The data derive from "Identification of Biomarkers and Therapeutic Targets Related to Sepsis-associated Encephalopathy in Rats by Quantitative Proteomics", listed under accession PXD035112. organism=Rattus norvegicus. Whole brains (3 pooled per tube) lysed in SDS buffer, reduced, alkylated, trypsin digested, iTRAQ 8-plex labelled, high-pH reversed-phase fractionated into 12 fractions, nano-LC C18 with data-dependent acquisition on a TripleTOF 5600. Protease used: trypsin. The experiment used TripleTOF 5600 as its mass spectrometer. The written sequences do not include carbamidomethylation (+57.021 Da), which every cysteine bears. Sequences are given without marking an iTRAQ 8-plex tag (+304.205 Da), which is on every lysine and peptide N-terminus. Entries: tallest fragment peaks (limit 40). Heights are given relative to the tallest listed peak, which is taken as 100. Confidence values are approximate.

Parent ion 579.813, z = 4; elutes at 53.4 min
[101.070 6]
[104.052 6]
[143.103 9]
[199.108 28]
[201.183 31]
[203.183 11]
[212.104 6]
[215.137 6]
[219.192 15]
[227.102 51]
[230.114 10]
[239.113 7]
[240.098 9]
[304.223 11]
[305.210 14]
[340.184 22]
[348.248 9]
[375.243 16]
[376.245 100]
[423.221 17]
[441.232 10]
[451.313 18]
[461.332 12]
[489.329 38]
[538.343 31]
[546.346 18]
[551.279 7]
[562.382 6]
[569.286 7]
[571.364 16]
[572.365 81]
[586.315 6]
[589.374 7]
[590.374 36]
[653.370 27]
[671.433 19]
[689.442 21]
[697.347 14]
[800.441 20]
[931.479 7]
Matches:
  ALTVPELTQQMFDSK 99%
Bond coverage: 9 of 14 | Neutral mass: 2315.223 Da
Matched peaks: 451.313 [y1]; 538.343 [y2]; 653.370 [y3]; 800.441 [y4]; 931.479 [y5]; 376.245 [b1]; 489.329 [b2]; 590.374 [b3]; 689.442 [b4]; 572.365 [b3-18]; 671.433 [b4-18]; 348.248 [a1]; 461.332 [a2]; 562.382 [a3]; 199.108 [PE-28 internal]; 215.137 [LT internal]; 227.102 [PE internal]; 340.184 [PEL internal]; 441.232 [PELT internal]; 569.286 [PELTQ internal]; 697.347 [PELTQQ internal]; 101.070 [imm(Q)]; 104.052 [imm(M)]; 305.210 [whole tag]